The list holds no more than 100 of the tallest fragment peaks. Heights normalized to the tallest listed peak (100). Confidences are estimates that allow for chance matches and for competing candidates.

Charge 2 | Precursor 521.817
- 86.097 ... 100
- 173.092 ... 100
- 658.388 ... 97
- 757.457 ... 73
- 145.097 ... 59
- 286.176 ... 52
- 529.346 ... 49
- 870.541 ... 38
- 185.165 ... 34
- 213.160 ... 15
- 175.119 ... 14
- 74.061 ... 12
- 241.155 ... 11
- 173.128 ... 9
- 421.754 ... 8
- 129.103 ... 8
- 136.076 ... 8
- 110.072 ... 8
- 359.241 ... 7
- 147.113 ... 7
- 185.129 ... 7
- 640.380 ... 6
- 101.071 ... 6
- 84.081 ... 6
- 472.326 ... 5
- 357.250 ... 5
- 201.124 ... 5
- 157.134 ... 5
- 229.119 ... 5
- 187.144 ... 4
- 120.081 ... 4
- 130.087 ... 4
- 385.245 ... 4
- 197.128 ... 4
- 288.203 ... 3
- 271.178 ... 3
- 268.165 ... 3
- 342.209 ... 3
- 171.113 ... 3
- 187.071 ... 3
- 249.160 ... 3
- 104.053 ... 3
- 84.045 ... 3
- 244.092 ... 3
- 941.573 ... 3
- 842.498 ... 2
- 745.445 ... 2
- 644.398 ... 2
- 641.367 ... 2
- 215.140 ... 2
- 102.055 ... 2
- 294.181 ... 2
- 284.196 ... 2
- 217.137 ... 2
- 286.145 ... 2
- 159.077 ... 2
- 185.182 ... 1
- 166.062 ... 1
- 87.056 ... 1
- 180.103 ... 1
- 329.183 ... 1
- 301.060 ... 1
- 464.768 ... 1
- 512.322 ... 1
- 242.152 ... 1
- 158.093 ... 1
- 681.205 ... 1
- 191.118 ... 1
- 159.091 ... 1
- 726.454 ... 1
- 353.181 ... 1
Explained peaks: {"y1": 175.119, "y2": 288.203, "y3": 359.241, "y4": 472.326, "y5": 529.346, "y6": 658.388, "y7": 757.457, "y8": 870.541, "y9": 941.573, "b2": 173.092, "b3": 286.176, "b4": 385.245, "y1-NH3": 158.093, "y2-NH3": 271.178, "y5-NH3": 512.322, "y6-H2O": 640.380, "y6-NH3": 641.367, "b3-H2O": 268.165, "a1": 74.061, "a2": 145.097, "a4": 357.250, "int. AL-CO": 157.134, "int. EG-CO": 159.077, "int. GL": 171.113, "int. AL": 185.129, "int. LV-CO": 185.165, "int. EG": 187.071, "int. VE-CO": 201.124, "int. LV": 213.160, "int. VE": 229.119, "int. GLA": 242.152, "int. ALV": 284.196, "int. VEG": 286.145, "imm. E-H2O": 84.045, "imm. L/I": 86.097, "imm. E": 102.055}
Peptide: TALVEGLALR, probability 99%
Modifications: none; Calculated mass: 1041.6182 Da; Bond coverage: 9 of 9; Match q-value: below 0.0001; Taxon: Photorhabdus laumondii; Precursor neutral mass: 1041.619 Da

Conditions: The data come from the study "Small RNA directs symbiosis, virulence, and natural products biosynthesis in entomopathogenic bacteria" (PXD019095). The sample derives from Photorhabdus laumondii. The peptides come from proteins digested with trypsin. What were the spectra measured on? Q Exactive.